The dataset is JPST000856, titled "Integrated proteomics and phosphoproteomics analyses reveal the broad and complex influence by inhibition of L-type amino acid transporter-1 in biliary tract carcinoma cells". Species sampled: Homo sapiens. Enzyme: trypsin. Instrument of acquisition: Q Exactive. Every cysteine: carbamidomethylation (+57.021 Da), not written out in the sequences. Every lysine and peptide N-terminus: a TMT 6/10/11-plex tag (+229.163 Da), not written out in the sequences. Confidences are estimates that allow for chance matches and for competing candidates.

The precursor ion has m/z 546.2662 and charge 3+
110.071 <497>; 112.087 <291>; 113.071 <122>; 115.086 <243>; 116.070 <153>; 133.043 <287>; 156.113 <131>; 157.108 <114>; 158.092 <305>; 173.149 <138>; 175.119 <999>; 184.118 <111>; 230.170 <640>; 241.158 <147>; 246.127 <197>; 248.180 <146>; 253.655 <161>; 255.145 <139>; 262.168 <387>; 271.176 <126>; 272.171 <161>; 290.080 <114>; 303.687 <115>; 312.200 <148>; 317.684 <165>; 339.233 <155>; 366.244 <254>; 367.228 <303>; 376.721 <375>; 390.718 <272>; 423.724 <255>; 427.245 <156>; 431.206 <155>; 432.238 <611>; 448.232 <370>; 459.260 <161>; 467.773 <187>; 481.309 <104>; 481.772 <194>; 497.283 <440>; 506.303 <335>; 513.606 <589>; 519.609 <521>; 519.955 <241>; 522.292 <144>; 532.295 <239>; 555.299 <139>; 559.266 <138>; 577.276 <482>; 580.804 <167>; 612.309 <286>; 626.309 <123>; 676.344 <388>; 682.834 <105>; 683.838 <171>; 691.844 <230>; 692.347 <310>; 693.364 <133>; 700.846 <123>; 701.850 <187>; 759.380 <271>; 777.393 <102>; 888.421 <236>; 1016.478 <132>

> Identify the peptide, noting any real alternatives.
1. HRQET[Phospho]VECLR, probability 99%

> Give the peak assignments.
175.12 [y1], 448.23 [y3], 577.28 [y4], 676.34 [y5], 367.23 [b1], 184.12 [b1++], 262.17 [b2++], 390.72 [b4++], 157.11 [y1-H2O], 158.09 [y1-NH3], 271.18 [y2-NH3], 431.21 [y3-NH3], 559.27 [y4-H2O], 759.38 [y6-H3PO4], 888.42 [y7-H3PO4], 1016.48 [y8-H3PO4], 506.30 [b2-NH3], 253.66 [b2-NH3++], 317.68 [b3-NH3++], 432.24 [b5-H3PO4++], 481.77 [b6-H3PO4++], 626.31 [b8-H3PO4++], 339.23 [a1], 513.61 [precursor-H3PO4+++], 290.08 [int(EC)], 110.07 [immonium H], 112.09 [immonium R-NH3], 133.04 [immonium C(cam)], 230.17 [tag ion]